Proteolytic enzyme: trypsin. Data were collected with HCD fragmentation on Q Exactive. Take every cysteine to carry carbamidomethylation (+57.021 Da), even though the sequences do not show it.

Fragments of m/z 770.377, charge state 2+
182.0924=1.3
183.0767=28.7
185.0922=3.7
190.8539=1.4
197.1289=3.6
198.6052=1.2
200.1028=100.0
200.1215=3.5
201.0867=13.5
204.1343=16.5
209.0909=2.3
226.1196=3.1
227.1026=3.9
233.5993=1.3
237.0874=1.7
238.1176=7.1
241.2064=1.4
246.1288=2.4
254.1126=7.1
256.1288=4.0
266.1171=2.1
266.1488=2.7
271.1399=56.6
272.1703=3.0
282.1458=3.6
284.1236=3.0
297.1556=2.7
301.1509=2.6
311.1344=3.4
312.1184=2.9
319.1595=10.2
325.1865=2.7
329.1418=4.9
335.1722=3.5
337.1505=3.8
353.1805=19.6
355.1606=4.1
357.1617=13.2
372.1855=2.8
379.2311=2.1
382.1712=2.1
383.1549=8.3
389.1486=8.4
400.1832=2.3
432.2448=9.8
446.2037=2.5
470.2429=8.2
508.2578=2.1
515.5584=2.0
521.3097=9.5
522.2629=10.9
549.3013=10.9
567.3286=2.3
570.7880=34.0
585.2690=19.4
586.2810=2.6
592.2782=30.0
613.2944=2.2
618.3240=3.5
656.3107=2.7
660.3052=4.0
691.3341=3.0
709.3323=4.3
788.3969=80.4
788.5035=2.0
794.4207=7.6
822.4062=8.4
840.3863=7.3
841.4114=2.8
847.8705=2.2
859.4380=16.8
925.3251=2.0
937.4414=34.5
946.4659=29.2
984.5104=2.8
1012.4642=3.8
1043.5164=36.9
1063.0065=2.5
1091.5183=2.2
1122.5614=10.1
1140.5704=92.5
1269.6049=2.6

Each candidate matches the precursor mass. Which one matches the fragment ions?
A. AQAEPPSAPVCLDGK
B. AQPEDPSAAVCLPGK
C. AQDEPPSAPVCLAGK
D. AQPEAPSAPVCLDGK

Candidate A.

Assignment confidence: firm, 99%
Annotation:
y2: 204.1343
y3: 319.1595
y4: 432.2448
y5: 592.2782
y7: 788.3969
y8: 859.4380
y9: 946.4659
y10: 1043.5164
y10 2+: 522.2629
y11: 1140.5704
y11 2+: 570.7880
y12: 1269.6049
b2: 200.1028
b3: 271.1399
b4: 400.1832
y3-H2O: 301.1509
y11-H2O: 1122.5614
b2-H2O: 182.0924
b2-NH3: 183.0767
b3-NH3: 254.1126
b4-H2O: 382.1712
b4-NH3: 383.1549
a4: 372.1855
int PS: 185.0922
int PV: 197.1289
int AE: 201.0867
int EP-H2O: 209.0909
int EP: 227.1026
int PSA-H2O: 238.1176
int PSA: 256.1288
int PPS: 282.1458
int PPSA: 353.1805
int PVC: 357.1617
int CLD: 389.1486
int PVCL: 470.2429
int PPSAPV: 549.3013
int PVCLD: 585.2690